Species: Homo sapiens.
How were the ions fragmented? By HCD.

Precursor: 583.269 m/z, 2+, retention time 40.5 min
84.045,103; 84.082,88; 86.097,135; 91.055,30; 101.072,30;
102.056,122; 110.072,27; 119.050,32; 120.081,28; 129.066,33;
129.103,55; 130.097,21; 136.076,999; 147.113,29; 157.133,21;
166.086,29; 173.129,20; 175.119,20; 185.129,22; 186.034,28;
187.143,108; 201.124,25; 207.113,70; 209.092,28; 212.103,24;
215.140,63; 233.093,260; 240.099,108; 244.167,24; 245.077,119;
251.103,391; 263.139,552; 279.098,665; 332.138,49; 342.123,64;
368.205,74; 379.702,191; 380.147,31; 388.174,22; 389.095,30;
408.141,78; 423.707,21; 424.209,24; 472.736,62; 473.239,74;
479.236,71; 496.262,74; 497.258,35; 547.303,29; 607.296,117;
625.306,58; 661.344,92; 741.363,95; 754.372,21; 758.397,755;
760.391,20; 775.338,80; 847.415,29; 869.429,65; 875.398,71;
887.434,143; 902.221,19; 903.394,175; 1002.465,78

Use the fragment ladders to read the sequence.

For precursor m/z 583.269 and charge 2+: neutral mass 1164.523 Da.

From the C-terminus, the y series, with water plus one proton (19.018) as its origin:
y1 166.086: +147.068 = F
y2 263.139: +97.053 = P
y4 547.303: +284.164 = perhaps Q + R (order unknown)
y5 661.344: +114.041 = N
y6 758.397: +97.053 = P
y7 887.434: +129.037 = E
y8 1002.465: +115.031 = D
Subtract the last y ion from the whole peptide (MH+): 163.07 = Y

b ladder, starting at 1.007 for a proton, read from the N-terminus:
b2 279.098: +278.091 = perhaps D + Y, or F + M, or M + M(+15.99) (order unknown)
b3 408.141: +129.043 = E
b(n) 775.338: +367.197 = a stretch that the mass alone does not identify
b(n) 903.394: +128.056 = Q
Beyond the last b ion, up to the whole peptide (MH+, less water): 244.13 = perhaps F + P, or L/I + M (order unknown)

b 775.338 plus y 547.303 differs from the neutral mass plus two protons by 156.10 = R

Result: YDEPNRQPF, 1164.520 Da (calculated).

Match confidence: secure
Fragment ions: imm(E-H2O) (84.045) | imm(Q) (101.072) | imm(E) (102.056) | imm(F) (120.081) | imm(Y) (136.076) | y1 (166.086) | int. PN (212.103) | int. DE (245.077) | a2 (251.103) | y2 (263.139) | b2 (279.098) | int. PNR (368.205) | y6 2+ (379.702) | a3 (380.147) | b6 2+ (388.174) | b3 (408.141) | int. PNRQ (496.262) | y4 (547.303) | y5 (661.344) | y6-NH3 (741.363) | y6 (758.397) | b6 (775.338) | y7-H2O (869.429) | a7 (875.398) | y7 (887.434) | b7 (903.394) | y8 (1002.465)